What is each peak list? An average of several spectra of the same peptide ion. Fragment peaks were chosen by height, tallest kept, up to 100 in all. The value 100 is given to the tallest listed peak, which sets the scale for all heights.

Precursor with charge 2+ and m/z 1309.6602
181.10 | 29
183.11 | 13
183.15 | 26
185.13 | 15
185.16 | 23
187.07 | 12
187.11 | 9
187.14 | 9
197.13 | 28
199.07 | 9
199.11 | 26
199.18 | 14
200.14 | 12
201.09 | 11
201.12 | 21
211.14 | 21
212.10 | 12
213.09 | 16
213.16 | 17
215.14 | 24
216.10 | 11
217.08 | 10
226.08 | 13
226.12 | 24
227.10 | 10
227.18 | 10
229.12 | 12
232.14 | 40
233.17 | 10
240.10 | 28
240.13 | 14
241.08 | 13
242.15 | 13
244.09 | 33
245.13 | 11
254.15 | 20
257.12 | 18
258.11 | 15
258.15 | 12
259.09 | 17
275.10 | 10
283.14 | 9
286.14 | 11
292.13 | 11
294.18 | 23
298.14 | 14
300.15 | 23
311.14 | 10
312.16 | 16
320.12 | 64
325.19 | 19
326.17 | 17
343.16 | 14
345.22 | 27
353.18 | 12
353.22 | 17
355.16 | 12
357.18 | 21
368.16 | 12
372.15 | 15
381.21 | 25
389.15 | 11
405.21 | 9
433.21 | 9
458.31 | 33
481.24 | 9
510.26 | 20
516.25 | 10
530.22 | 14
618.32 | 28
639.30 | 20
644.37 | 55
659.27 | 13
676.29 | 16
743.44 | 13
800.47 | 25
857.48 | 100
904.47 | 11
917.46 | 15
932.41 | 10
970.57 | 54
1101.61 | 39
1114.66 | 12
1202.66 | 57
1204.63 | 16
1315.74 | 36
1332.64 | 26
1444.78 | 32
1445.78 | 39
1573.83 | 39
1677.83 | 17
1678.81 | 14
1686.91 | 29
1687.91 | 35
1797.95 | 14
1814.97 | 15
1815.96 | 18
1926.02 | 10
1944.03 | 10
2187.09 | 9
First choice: DGFINEQQLEELTMLGGVGEILGR
Est. probability: 99%
Competing matches: none in contention
Bonds covered: 18 of 23 | Order taken from the database: D1-F3, N5-E6, G19-E20, G23-R24
Assignments: 857.48 [y(9)]; 320.12 [b(3)]; 1202.66 [y(12)]; 644.37 [y(6)]; 970.57 [y(10)]; 232.14 [y(2)]; 1101.61 [y(11)]; 1573.83 [y(15)]; 1445.78 [y(14) isotope]; 1315.74 [y(13)]; 1687.91 [y(16) isotope]; 458.31 [y(4)]; 1444.78 [y(14)]; 1686.91 [y(16)]; 345.22 [y(3)]; 800.47 [y(8)]; 300.15 [int. GEI]; 357.18 [int. INE]; 1815.96 [y(17) isotope]; 676.29 [b(6)]; 1814.97 [y(17)]; 372.15 [int. NEQ]; 530.22 [b(5)-NH3]; 343.16 [int. GVGE]; 1797.95 [y(17)-NH3]; 659.27 [b(6)-NH3]; 743.44 [y(7)]; 292.13 [a(3)]; 286.14 [int. VGE]; 932.41 [b(8)]; 1926.02 [y(18)-NH3]; 433.21 [b(4)]; 405.21 [a(4)]

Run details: Organism(s): Escherichia coli. Fragmentation: HCD.